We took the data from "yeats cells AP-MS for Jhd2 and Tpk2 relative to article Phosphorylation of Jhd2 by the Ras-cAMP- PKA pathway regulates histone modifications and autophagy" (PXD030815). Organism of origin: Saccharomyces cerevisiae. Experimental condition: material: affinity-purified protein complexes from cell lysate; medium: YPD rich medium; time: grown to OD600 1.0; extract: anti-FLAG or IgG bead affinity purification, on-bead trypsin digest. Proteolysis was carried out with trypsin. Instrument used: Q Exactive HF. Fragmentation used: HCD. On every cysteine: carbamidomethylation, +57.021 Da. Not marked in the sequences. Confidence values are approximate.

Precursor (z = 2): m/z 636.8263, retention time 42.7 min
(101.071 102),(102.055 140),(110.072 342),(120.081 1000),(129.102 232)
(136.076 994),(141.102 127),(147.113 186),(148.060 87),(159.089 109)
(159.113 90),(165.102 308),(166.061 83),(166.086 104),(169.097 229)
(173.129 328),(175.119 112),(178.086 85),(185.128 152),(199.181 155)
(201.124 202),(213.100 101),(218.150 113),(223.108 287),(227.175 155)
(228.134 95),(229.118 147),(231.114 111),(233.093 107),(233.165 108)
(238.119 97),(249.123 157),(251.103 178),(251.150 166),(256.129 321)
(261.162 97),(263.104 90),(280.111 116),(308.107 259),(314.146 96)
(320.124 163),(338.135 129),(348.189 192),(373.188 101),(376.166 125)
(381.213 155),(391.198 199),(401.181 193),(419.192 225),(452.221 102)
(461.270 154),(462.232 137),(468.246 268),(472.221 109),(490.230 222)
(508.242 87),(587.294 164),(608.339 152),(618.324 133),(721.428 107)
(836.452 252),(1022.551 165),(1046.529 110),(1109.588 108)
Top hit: YSSVDLFLGGSK 99%
Mods: none | Matched intensity: 40% | Bond coverage: 9 of 11 | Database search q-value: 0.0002 | Protein: Glutamate--cysteine ligase (GSH1, P32477) | Organism: Saccharomyces cerevisiae | Order not fixed by the main ion series: G9-S11
Peak labels: 120.08 [Imm-F], 129.10 [y1-H2O], 136.08 [Imm-Y], 147.11 [y1], 223.11 [a2], 228.13 [int(LGG)], 233.09 [b2-H2O], 251.10 [b2], 320.12 [b3-H2O], 338.14 [b3], 348.19 [y4], 419.19 [b4-H2O], 461.27 [y5], 608.34 [y6], 721.43 [y7], 836.45 [y8], 1022.55 [y10], 1109.59 [y11]